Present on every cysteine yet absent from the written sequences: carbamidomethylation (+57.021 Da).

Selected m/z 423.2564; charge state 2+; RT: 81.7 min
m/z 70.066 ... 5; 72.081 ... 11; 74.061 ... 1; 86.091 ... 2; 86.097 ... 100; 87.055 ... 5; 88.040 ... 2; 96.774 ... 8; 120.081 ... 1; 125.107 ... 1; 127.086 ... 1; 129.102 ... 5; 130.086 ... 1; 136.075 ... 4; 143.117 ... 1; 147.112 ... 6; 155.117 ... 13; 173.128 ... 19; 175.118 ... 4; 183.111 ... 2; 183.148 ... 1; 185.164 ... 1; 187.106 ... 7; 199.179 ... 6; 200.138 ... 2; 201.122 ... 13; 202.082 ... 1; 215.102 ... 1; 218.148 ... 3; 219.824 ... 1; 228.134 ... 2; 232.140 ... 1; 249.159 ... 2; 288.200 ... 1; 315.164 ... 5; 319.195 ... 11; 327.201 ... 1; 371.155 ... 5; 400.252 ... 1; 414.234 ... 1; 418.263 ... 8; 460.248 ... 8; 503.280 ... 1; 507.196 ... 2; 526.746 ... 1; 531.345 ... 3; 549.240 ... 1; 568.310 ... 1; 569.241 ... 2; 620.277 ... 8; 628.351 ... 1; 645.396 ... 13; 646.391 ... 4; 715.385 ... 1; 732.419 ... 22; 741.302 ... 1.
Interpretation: LSNLVTAK
Reliability: very strong
Modifications: none
Precursor mass error: -4.2 ppm
Matched intensity: 66%
Bond coverage: 7 of 7
Residues whose order the peaks leave open: none
Fragment ions: 72.081 = imm. V, 74.061 = imm. T, 86.097 = imm. L/I, 87.055 = imm. N, 129.102 = y1-H2O, 130.086 = y1-NH3, 147.112 = y1, 173.128 = a2, 183.111 = b2-H2O, 200.138 = y2-H2O, 201.122 = b2, 202.082 = internal SN, 218.148 = y2, 228.134 = internal NL, 315.164 = b3, 319.195 = y3, 327.201 = internal NLV, 400.252 = y4-H2O, 414.234 = internal SNLV, 418.263 = y4, 531.345 = y5, 732.419 = y7

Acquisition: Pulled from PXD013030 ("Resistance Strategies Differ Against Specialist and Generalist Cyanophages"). The enzyme used for digestion was trypsin. The instrument was Q Exactive, and the fragmentation method was HCD.